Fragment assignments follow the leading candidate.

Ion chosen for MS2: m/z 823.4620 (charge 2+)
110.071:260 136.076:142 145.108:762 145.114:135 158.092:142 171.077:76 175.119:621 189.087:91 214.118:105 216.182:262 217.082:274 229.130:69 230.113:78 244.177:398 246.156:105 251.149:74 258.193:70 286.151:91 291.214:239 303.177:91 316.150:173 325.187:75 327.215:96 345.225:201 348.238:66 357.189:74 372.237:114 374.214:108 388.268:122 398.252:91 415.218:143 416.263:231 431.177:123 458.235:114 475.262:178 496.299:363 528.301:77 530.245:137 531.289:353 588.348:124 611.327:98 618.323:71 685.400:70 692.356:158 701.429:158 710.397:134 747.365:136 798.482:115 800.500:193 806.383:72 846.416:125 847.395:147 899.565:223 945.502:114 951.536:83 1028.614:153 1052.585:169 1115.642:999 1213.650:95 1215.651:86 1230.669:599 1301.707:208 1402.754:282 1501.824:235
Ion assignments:
y1 175.119
y2 246.156
y3 303.177
y4 374.214
y5 475.262
y6 588.348
y7 701.429
y8 800.500
y9 899.565
y10 1028.614
y11 1115.642
y12 1230.669
y13 1301.707
y14 1402.754
b1 244.177
b2 345.225
b3 416.263
b4 531.289
b5 618.323
b6 747.365
b8 945.502
y1-NH3 158.092
y2-NH3 229.130
y3-NH3 286.151
y4-NH3 357.189
y5-NH3 458.235
y12-NH3 1213.650
b2-H2O 327.215
b3-H2O 398.252
a1 216.182
a3 388.268
internal-SE-CO 189.087
internal-SE 217.082
internal-TAG 230.113
internal-SEV 316.150
internal-SEVV 415.218
internal-N[Deamidated]SEV 431.177
cleaved tag 145.108
Proposed sequence: [iTRAQ4plex]-VTAN[Deamidated]SEVVIITAGAR
Confidence: 0.99
Other contenders: none found
PTMs: an iTRAQ 4-plex tag on the N-terminus and deamidation on N4; Molecular formula: C68[13C]3H124N19[15N]O24; Precursor error: -4.5 ppm; Cleavages seen: 14 of 14; Protein match: L-lactate dehydrogenase (Ldhal6b, Q8BVP2); Species: Mus musculus; Observed mass: 1644.909 Da; Order not shown by the fragments: none

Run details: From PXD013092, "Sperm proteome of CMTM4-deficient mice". Sampled organism(s): Mus musculus. Sample details: material: sperm; itraq mix: Cmtm4 knockout and wild type. The proteins underwent trypsin digestion. Mass spectrometer: Q Exactive.